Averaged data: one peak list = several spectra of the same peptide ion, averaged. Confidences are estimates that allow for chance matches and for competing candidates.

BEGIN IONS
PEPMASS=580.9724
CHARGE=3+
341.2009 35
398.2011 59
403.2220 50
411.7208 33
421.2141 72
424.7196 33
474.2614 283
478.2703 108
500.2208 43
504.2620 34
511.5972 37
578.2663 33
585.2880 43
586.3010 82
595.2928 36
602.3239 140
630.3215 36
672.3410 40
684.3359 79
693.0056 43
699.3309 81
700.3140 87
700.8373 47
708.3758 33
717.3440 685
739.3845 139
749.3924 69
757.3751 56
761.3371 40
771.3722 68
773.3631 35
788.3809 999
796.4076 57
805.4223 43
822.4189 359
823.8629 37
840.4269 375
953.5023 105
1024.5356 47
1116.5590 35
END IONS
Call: NIIHFNTLAN(+0.98)QAVER
Match confidence: 95%
Other candidates: none
Mods: deamidation on N10
Molecular formula: C76H121N23O24
Bond coverage: 11 of 14
Protein match: V-type proton ATPase catalytic subunit A (P49087)
Location: 484-498
Species: Zea mays
Fragment ions: 403.22 y3 | 474.26 y4 | 602.32 y5 | 717.34 y6 | 788.38 y7 | 1116.56 y10 | 700.84 y12++ | 757.38 y13++ | 341.20 b3 | 478.27 b4 | 739.38 b6 | 840.43 b7 | 953.50 b8 | 1024.54 b9 | 585.29 y5-NH3 | 699.33 y6-H2O | 700.31 y6-NH3 | 771.37 y7-NH3 | 805.42 y14-NH3++ | 822.42 b7-H2O | 411.72 b7-H2O++ | 504.26 b9-NH3++ | 500.22 internal-HFNT

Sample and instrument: Sample origin: Zea mays. These are CID spectra.